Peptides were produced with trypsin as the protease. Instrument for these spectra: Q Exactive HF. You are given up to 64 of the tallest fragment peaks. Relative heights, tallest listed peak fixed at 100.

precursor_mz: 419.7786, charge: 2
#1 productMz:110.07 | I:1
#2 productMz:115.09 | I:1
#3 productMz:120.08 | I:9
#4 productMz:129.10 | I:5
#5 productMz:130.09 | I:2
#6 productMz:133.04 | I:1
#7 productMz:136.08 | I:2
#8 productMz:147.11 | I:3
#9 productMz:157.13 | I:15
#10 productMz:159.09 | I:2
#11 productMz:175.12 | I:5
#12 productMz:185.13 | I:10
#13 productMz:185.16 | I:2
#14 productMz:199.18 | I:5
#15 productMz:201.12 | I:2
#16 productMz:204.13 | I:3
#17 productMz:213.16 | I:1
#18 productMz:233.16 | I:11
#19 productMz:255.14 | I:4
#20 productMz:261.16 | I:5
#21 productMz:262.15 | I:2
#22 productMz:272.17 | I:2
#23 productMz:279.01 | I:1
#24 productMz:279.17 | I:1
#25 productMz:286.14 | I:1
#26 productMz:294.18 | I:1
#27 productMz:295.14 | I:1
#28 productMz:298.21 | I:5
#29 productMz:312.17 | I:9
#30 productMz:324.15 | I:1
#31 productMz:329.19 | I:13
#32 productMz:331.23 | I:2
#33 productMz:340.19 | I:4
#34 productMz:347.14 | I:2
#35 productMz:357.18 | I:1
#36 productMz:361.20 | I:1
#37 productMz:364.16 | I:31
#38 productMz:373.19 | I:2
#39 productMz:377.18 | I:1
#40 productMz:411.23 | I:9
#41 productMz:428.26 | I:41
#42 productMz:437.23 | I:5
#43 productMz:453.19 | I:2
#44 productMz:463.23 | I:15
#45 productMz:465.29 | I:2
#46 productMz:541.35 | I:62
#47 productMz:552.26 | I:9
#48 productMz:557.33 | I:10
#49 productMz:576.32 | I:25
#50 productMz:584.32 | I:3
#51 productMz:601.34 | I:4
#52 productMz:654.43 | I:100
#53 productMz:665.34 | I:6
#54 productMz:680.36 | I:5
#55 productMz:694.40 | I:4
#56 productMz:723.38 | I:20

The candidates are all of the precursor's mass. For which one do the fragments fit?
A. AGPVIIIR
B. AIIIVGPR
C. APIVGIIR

The peptide is AIIIVGPR (B). In terms of matched b and y ions, the counts are 1 for A, 8 for B and 1 for C.

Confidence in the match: high
Fragment assignments:
175.12 → y(1)
272.17 → y(2)
329.19 → y(3)
428.26 → y(4)
541.35 → y(5)
654.43 → y(6)
185.13 → b(2)
298.21 → b(3)
255.14 → y(2)-NH3
312.17 → y(3)-NH3
411.23 → y(4)-NH3
157.13 → a(2)
185.16 → IV-CO internal
213.16 → IV internal